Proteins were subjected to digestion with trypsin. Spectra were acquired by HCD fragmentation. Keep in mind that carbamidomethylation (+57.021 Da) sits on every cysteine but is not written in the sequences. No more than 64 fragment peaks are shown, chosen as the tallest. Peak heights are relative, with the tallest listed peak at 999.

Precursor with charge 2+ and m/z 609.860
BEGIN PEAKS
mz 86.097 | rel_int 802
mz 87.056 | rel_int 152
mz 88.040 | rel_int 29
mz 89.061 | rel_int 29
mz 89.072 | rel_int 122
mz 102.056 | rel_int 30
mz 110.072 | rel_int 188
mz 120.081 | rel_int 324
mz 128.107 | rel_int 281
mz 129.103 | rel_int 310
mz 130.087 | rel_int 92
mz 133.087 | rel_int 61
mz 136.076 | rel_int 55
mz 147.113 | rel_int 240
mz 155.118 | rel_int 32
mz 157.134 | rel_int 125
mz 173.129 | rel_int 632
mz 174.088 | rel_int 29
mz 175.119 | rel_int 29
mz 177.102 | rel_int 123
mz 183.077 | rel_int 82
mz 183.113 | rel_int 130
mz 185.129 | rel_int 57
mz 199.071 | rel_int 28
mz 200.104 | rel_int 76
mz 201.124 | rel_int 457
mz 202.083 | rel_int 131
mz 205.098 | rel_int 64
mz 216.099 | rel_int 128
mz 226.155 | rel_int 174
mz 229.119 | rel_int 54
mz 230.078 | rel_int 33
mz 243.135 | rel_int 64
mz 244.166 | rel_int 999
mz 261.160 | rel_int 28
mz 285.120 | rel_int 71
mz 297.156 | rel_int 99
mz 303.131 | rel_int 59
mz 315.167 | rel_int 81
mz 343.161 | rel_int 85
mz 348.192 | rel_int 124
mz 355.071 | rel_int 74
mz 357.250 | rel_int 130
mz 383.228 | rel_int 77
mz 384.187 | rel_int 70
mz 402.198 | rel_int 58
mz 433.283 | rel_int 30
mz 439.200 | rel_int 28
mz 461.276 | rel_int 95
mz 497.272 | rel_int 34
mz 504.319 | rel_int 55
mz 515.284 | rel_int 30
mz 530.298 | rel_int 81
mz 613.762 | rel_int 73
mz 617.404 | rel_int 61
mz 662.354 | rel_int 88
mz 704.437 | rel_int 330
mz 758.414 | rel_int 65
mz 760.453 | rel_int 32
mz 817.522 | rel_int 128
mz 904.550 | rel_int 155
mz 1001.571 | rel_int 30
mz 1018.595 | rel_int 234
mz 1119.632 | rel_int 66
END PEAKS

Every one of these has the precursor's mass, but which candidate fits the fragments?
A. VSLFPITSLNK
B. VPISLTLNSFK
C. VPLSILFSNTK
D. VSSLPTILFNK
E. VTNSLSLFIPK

E, namely VTNSLSLFIPK. Compare the matched b and y ions: 4 for A, 2 for B, 2 for C, 3 for D and 13 for E.

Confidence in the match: 0.99
Peak annotations:
86.097  immonium L/I
87.056  immonium N
120.081  immonium F
129.103  y1-18
130.087  y1-17
147.113  y1
173.129  a2
174.088  internal NS-28
183.113  b2-18
201.124  b2
202.083  internal NS
216.099  internal TN
226.155  y2-18
244.166  y2
261.160  internal LF
285.120  internal TNS-18
297.156  b3-18
303.131  internal TNS
315.167  b3
348.192  internal SLF
357.250  y3
384.187  b4-18
402.198  b4
461.276  internal LSLF
497.272  b5-18
504.319  y4
515.284  b5
617.404  y5
704.437  y6
817.522  y7
904.550  y8
1001.571  y9-17
1018.595  y9